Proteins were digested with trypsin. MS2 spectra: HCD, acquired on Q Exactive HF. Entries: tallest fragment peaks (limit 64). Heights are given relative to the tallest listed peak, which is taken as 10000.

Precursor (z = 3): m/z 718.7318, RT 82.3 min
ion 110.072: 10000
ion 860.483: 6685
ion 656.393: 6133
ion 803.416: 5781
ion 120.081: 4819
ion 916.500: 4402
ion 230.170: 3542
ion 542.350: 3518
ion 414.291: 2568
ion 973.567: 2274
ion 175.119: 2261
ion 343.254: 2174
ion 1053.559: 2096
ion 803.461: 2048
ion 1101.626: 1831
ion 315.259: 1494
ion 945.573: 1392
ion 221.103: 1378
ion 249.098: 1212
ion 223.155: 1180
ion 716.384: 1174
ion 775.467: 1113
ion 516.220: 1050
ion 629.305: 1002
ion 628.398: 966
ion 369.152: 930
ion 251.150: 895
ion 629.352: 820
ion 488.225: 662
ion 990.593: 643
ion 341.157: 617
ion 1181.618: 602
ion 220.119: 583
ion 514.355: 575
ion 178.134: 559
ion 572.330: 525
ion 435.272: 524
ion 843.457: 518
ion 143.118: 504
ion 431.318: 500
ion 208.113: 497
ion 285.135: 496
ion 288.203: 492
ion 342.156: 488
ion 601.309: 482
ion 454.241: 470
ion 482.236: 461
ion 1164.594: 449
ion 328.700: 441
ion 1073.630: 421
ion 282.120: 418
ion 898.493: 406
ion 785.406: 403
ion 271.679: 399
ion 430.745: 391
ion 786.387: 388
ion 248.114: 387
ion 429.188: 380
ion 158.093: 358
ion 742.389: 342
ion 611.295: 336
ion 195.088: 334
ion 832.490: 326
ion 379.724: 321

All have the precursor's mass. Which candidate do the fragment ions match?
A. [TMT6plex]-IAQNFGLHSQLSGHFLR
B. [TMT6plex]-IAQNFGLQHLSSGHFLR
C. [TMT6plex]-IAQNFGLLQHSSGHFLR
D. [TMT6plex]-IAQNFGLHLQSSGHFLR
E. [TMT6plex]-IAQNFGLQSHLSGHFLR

[TMT6plex]-IAQNFGLQHLSSGHFLR, candidate B. Matched b and y fragment ions: 14 for A, 18 for B, 15 for C, 15 for D and 16 for E.

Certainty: 99%
Peak annotations: y1 175.12 | y2 288.20 | y3 435.27 | y4 572.33 | y5 629.35 | y6 716.38 | y7 803.42 | y8 916.50 | y9 1053.56 | y10 1181.62 | b1 343.25 | b2 414.29 | b3 542.35 | b4 656.39 | b5 803.46 | b6 860.48 | b7 973.57 | b8 1101.63 | y1-NH3 158.09 | y7-H2O 785.41 | y7-NH3 786.39 | y8-H2O 898.49 | y10-NH3 1164.59 | b6-NH3 843.46 | a1 315.26 | a3 514.36 | a4 628.40 | a5 775.47 | a6 832.49 | a7 945.57 | a8 1073.63 | internal-GH 195.09 | internal-HL-CO 223.16 | internal-HL 251.15 | internal-SGH 282.12 | internal-HF 285.14 | internal-GHF 342.16 | internal-SSGH 369.15 | internal-SGHF 429.19 | immonium H 110.07 | immonium F 120.08 | whole tag 230.17